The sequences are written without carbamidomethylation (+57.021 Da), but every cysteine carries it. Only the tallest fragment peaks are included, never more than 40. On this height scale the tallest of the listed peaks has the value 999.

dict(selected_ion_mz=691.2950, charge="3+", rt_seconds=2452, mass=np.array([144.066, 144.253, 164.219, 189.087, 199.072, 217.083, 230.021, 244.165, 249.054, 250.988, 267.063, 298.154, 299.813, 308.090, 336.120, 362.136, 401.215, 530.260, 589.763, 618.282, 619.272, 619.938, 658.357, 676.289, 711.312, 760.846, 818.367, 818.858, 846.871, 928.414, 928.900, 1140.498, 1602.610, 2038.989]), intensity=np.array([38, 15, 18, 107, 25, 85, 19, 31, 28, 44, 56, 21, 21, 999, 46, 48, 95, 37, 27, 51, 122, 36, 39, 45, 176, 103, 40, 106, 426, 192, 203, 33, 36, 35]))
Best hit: DTYGDVADCCEKKEPER (prob. 0.99)
Error: +0.4 ppm
Explained intensity: 47%
Bonds covered: 9 of 16
Measured neutral mass: 2070.863 Da
Interpreted peaks:
ion	m/z
a_2+	189.09
b_2-H2O+	199.07
b_2+	217.08
int YGD	336.12
b_3-H2O+	362.14
y_3+	401.22
y_4+	530.26
y_9++	618.28
y_15+++	619.27
y_5+	658.36
y_11++	711.31
y_12++	760.85
y_13++	818.37
y_14++	846.87
y_15++	928.41

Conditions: Sample details: organism: Ixodes scapularis; material: saliva. The digest was prepared with trypsin. Instrument | Q Exactive.